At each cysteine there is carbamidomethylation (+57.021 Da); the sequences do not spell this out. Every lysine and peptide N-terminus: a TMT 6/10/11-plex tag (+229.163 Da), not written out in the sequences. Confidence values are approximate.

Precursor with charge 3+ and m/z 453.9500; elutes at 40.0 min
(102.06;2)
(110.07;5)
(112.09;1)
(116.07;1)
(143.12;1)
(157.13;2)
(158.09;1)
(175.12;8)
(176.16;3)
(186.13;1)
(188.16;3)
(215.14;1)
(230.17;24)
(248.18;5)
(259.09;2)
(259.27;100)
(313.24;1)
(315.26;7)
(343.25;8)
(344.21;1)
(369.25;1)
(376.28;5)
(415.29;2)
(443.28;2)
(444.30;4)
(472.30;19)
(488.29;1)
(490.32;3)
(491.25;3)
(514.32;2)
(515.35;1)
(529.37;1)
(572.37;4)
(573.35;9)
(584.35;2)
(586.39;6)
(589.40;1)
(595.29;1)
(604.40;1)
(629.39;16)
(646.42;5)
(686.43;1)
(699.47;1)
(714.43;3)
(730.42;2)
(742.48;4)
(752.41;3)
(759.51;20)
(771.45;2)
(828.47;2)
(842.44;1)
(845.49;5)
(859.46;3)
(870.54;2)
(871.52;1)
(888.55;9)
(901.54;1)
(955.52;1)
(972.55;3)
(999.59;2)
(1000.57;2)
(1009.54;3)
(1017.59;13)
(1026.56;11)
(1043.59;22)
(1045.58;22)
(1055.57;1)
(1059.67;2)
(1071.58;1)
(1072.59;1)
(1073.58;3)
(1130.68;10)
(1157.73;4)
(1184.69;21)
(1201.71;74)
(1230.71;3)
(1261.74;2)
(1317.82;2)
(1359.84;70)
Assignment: LEELGGKR
Conf.: very high
Lower-ranked matches: none
Elemental formula: C54[13C]8H108N14[15N]2O17 | Mass error: -0.4 ppm | From protein: Sulfite reductase [NADPH] flavoprotein alpha-component (cysJ, O32214) | Position in protein: 176-183 | Protein's organism: Bacillus subtilis | Observed mass: 1358.828 Da
Annotation: 102.06 is imm E | 112.09 is imm R-NH3 | 158.09 is y1-NH3 | 175.12 is y1 | 230.17 is tag ion | 315.26 is a1 | 343.25 is b1 | 444.30 is a2 | 472.30 is b2 | 515.35 is y2-NH3 | 572.37 is y3-NH3 | 573.35 is a3 | 589.40 is y3 | 629.39 is y4-NH3 | 646.42 is y4 | 686.43 is a4 | 714.43 is b4 | 742.48 is y5-NH3 | 759.51 is y5 | 771.45 is b5 | 828.47 is b6 | 870.54 is y6-H2O | 871.52 is y6-NH3 | 888.55 is y6 | 999.59 is y7-H2O | 1000.57 is y7-NH3 | 1017.59 is y7 | 1359.84 is p

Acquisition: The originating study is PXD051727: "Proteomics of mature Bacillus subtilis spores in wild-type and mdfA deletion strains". Sample species: Bacillus subtilis PY79. Recorded for this sample: strain: PY79; material: mature spores; extract: high pH reversed-phase peptide fraction; fraction: 5. Digestion: trypsin. Measured on Orbitrap Fusion.